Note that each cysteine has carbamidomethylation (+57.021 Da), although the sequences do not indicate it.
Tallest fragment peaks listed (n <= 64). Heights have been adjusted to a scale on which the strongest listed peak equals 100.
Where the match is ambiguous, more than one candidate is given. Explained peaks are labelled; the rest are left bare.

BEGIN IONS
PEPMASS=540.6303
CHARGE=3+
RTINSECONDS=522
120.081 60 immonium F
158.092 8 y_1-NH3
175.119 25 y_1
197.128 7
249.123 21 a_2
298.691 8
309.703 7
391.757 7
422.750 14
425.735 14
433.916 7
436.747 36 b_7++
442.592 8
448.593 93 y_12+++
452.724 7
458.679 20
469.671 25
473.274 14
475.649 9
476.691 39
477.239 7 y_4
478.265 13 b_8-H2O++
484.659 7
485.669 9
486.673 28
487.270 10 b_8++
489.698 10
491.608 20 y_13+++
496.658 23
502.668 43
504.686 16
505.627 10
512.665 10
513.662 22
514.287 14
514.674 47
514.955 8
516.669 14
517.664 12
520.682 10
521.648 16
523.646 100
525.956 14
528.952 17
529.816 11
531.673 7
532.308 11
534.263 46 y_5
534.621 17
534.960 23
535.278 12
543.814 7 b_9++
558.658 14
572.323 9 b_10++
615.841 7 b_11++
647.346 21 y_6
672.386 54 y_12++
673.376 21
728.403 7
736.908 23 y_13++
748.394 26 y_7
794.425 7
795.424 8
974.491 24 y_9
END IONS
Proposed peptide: FEGK(me2)K(me2)PETLGSNTR
Probability correct: 0.90
PTMs: dimethylation on K4 and dimethylation on K5; Bonds covered: 9 of 13; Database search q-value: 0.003; Source protein: UDP-glucuronosyltransferase (Ugt2b34, Q8K154); Residues: 342-355; Organism: Mus musculus; Observed mass: 1618.869 Da; Residues the ladder does not order: G3-K5, P6-E7, N12-T13

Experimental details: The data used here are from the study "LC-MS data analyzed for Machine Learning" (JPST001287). Sample: Mus musculus. The sample: strain: C57BL/6; material: liver; health: healthy adult male; extract: tryptic and Lys-C peptides; mix: light and heavy dimethyl-labelled liver digest 1:1. Proteins were cut into peptides with trypsin. What were the spectra measured on? Q Exactive.